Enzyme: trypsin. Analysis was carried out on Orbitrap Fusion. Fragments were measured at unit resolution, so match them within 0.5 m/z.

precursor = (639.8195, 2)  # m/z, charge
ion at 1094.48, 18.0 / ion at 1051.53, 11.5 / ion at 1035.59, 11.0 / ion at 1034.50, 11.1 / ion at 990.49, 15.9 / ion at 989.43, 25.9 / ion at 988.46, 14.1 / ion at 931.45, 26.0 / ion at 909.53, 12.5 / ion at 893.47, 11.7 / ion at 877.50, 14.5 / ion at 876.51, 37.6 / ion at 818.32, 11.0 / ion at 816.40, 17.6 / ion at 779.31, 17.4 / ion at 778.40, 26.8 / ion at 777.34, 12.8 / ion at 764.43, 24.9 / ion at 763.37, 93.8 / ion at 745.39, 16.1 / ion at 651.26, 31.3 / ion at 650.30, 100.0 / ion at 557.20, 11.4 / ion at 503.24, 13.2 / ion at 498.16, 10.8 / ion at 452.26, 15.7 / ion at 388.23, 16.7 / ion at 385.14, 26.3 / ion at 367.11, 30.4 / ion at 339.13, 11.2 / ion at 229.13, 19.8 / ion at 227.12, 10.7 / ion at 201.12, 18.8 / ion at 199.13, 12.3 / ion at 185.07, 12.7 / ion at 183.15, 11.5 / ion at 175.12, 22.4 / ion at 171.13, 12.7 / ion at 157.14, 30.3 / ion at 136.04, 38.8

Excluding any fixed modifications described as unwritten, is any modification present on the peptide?
No reportable modification.

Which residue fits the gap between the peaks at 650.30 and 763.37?
The distance between the peaks is 113.07, which fits the residue mass of leucine or isoleucine (L/I), 113.08.

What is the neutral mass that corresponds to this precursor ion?
By the relation M = (m/z − 1.00728) × 2, M is 1277.624 Da.

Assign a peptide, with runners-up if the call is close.
EDGTLIFQAER (very strong)

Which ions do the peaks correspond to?
y(1) +R (175.12); y(4) +QAE (503.24); y(5) +F (650.30); y(6) +I (763.37); y(7) +L (876.51); y(9) +GT (1034.50); y(1)-18 (157.14); y(6)-18 (745.39); b(2)-18 (227.12); b(4)-18 (385.14); b(5)-18 (498.16); y(5)+i (651.26); y(6)+i (764.43); y(7)+i (877.50)

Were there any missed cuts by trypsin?
Missed sites: 0.

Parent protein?
Uncharacterized protein (Tery_0383, Q119H3), residues 101 to 111.

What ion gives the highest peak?
Peak at m/z 650.30, assigned y(5): the last 5 residues (FQAER), charge 1+.

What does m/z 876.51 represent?
The peak at m/z 876.51 belongs to y(7), i.e. the last 7 residues (LIFQAER), charge 1+.